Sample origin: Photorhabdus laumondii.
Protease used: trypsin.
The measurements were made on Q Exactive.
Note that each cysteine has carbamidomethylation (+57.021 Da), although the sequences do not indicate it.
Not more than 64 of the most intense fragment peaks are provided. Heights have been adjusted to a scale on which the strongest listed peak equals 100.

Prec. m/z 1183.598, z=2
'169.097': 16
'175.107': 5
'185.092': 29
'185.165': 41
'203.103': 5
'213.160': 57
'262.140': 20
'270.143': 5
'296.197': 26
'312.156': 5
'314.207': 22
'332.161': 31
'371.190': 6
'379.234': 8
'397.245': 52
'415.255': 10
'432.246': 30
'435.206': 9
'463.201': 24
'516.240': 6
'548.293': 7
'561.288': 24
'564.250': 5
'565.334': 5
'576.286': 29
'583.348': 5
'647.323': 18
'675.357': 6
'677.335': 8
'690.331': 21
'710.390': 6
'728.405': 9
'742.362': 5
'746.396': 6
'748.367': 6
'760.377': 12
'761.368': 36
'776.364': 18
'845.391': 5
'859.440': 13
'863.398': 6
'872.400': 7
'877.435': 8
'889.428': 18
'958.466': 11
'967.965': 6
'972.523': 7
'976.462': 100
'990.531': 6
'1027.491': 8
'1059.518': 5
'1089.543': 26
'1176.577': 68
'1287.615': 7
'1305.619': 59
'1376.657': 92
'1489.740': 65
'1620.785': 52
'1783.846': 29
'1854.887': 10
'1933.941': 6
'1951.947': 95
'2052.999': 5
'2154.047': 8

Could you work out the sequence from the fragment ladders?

Charge 2+ and m/z 1183.598 put the neutral mass of the precursor at 2365.181 Da.

The y ladder begins at 19.018 (water plus a proton) and is read from the C-terminus:
y2 262.140: +243.122 = a gap (could be D + K, or R + S, in either order)
y4 432.246: +170.106 = a gap (could be A + V, or G + L/I, in either order)
y5 561.288: +129.042 = E
y6 690.331: +129.043 = E
y7 761.368: +71.037 = A
y8 889.428: +128.060 = Q
y9 976.462: +87.034 = S
y10 1089.543: +113.081 = L/I
y11 1176.577: +87.034 = S
y12 1305.619: +129.042 = E
y13 1376.657: +71.038 = A
y14 1489.740: +113.083 = L/I
y15 1620.785: +131.045 = M
y16 1783.846: +163.061 = Y
y17 1854.887: +71.041 = A
y18 1951.947: +97.060 = P
y19 2052.999: +101.052 = T
y20 2154.047: +101.048 = T
MH+ exceeds the last y ion by 212.14, corresponding to a gap (could be L/I + V, in either order)

b ladder from the N-terminus, baseline proton = 1.007:
b2 213.160: +212.153 = a gap (could be L/I + V, in either order)
b3 314.207: +101.047 = T
b4 415.255: +101.048 = T
b6 583.348: +168.093 = a gap (could be A + P, in either order)
b ion 990.531: +407.183 = an open gap

From these steps alone: <gap 212.153>TTPAYMLAESLSQAEE<gap 170.106><gap 243.122>. L is written for L/I.

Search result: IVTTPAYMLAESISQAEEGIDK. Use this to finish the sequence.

Gap 212.153 -> IV (212.152)
Gap 170.106 -> GI (170.106)
Gap 243.122 -> DK (243.122)
Its calculated mass is 2365.172 Da, and the precursor gives 2365.181.

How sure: 0.99
Peak assignments:
m/z 169.097: internal PA
m/z 175.107: internal TT-CO
m/z 185.092: internal TT-H2O
m/z 185.165: a2
m/z 203.103: internal TT
m/z 213.160: b2
m/z 262.140: y2
m/z 270.143: internal TPA
m/z 296.197: b3-H2O
m/z 314.207: b3
m/z 332.161: internal PAY
m/z 371.190: internal TTPA
m/z 397.245: b4-H2O
m/z 415.255: b4
m/z 432.246: y4
m/z 463.201: internal PAYM
m/z 561.288: y5
m/z 565.334: b6-H2O
m/z 576.286: internal PAYML
m/z 583.348: b6
m/z 647.323: internal PAYMLA
m/z 690.331: y6
m/z 728.405: b7-H2O
m/z 761.368: y7
m/z 859.440: b8-H2O
m/z 872.400: y8-NH3
m/z 889.428: y8
m/z 967.965: y18-NH3^2
m/z 972.523: b9-H2O
m/z 976.462: y9
m/z 990.531: b9
m/z 1089.543: y10
m/z 1176.577: y11
m/z 1287.615: y12-H2O
m/z 1305.619: y12
m/z 1376.657: y13
m/z 1489.740: y14
m/z 1620.785: y15
m/z 1783.846: y16
m/z 1854.887: y17
m/z 1933.941: y18-H2O
m/z 1951.947: y18
m/z 2052.999: y19
m/z 2154.047: y20